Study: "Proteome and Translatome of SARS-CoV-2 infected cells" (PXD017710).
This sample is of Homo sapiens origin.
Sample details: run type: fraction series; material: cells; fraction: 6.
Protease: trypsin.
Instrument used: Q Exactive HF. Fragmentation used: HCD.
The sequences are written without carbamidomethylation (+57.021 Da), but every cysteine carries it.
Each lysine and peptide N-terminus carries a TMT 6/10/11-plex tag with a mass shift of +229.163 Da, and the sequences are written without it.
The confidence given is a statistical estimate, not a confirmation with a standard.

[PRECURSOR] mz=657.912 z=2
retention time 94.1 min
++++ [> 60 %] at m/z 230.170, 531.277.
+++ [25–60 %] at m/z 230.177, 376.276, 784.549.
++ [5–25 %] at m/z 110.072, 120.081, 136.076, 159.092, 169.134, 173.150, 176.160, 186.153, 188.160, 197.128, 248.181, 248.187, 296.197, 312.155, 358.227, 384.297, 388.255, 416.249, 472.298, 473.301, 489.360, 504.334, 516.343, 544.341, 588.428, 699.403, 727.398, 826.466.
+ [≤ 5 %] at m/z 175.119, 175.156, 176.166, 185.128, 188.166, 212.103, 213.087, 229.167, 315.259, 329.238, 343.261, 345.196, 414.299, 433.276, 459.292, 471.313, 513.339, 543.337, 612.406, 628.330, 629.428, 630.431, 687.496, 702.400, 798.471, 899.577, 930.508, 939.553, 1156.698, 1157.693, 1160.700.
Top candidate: WDPVVLK (confidence 99%)
Modifications: only the fixed ones | Molecular formula: C58[13C]8H105N11[15N]2O14 | Monoisotopic mass: 1313.8113 Da | Intensity explained: 56% | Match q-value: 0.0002 | Species: Homo sapiens | Measured neutral mass: 1313.809 Da | Residues the ladder does not order: none
Peaks accounted for: 159.092 = imm W, 230.170 = tag ion, 296.197 = internal-PVV, 312.155 = internal-DPV, 376.276 = y1, 388.255 = a1, 416.249 = b1, 489.360 = y2, 531.277 = b2, 588.428 = y3, 628.330 = b3, 687.496 = y4, 699.403 = a4, 727.398 = b4, 784.549 = y5, 798.471 = a5, 826.466 = b5, 899.577 = y6, 939.553 = b6